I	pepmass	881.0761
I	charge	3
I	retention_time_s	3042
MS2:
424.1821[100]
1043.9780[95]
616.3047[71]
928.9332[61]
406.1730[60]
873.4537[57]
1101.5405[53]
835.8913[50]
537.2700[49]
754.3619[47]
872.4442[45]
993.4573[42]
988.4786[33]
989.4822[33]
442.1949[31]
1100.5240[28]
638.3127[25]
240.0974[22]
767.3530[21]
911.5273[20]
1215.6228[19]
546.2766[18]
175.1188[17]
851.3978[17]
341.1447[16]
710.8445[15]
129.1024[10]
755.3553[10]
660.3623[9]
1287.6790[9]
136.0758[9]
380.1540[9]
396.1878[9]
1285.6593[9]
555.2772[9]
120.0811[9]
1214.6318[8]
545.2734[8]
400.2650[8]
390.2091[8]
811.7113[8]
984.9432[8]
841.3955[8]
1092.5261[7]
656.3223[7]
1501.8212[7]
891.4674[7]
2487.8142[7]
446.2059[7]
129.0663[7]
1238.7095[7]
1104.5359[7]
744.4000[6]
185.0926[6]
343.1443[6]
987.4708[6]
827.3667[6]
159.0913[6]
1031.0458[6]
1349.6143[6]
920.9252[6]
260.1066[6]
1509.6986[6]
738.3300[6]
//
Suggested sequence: (-17.03)-QQTTLTEWYSAQENSFKPESQR
Match confidence: 99%
Theoretical neutral mass: 2640.2092 Da; Bonds covered: 14 of 21; Protein's organism: Homo sapiens; Neutral mass: 2640.206 Da
Peaks accounted for:
424.1821 b4-H2O
1043.9780 y17^2
616.3047 y5
928.9332 y15^2
873.4537 y7-H2O
835.8913 y14^2
537.2700 b5-H2O
754.3619 y13^2
993.4573 y16^2
442.1949 b4
1100.5240 y18^2
638.3127 b6-H2O
240.0974 b2
767.3530 b7-H2O
175.1188 y1
341.1447 b3
710.8445 y12^2
136.0758 imm Y
555.2772 b5
120.0811 imm F
390.2091 y3
984.9432 y16-NH3^2
656.3223 b6
891.4674 y7
744.4000 y6
159.0913 imm W

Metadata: Material from Homo sapiens was analysed. Conditions of this sample: strain: HEK293T; medium: DMEM with 10% fetal calf serum and 2 mM glutamine; method: Q Exactive, HCD, label-free. Proteins were digested with trypsin. Fragmentation was done with HCD.